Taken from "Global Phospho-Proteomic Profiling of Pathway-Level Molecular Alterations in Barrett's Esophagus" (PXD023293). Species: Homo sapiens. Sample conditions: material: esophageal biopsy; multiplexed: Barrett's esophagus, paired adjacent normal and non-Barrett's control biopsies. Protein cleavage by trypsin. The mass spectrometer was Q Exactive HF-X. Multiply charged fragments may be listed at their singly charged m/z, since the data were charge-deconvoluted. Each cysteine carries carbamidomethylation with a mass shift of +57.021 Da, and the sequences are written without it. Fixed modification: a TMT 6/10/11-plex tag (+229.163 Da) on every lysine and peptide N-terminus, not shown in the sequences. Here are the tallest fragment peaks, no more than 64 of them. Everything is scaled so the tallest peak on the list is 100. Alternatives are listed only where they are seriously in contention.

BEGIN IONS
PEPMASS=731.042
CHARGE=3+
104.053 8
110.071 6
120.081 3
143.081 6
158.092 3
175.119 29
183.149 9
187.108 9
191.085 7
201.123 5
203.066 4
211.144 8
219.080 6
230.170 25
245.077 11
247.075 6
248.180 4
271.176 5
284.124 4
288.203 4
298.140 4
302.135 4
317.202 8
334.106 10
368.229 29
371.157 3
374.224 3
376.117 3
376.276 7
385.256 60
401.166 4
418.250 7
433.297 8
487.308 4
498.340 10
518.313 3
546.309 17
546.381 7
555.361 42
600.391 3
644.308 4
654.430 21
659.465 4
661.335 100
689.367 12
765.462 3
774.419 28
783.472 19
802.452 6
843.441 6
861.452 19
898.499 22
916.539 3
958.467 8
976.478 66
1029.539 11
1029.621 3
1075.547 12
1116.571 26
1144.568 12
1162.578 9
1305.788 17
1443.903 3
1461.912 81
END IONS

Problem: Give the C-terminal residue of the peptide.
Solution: R, that is, arginine.

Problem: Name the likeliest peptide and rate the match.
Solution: STQDLSDVSMDEVGIPLR
Estimated confidence: almost certain, 99%
Close rivals: nothing close

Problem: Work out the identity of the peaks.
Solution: 661.34 = b(4), 976.48 = b(7), 385.26 = y(3), 555.36 = y(5), 368.23 = y(3)-17, 175.12 = y(1), 774.42 = b(5), 1116.57 = y(10), 230.17 = intact tag, 898.50 = y(8), 654.43 = y(6), 783.47 = y(7), 861.45 = b(6), 546.31 = b(3), 1144.57 = b(9)-18, 1075.55 = b(8), 1029.54 = y(9), 245.08 = int(DE), 498.34 = y(4), 334.11 = int(SMD), 1162.58 = b(9), 183.15 = int(IP-28), 187.11 = int(VS), 958.47 = b(7)-18, 211.14 = int(IP), 104.05 = imm M, 317.20 = b(1), 418.25 = b(2), 191.09 = int(SM-28), 219.08 = int(SM), 843.44 = b(6)-18, 247.08 = int(MD), 271.18 = y(2)-17, 201.12 = int(LS), 284.12 = int(SDV-18), 288.20 = y(2), 203.07 = int(SD), 644.31 = b(4)-17, 302.14 = int(SDV), 401.17 = int(DEVG), 158.09 = y(1)-17, 765.46 = y(7)-18, 518.31 = a(3), 376.12 = int(MDE)

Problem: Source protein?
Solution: Sorbin and SH3 domain-containing protein 1 (SORBS1, Q9BX66), residues 369 to 386.

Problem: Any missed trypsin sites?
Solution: The peptide contains none.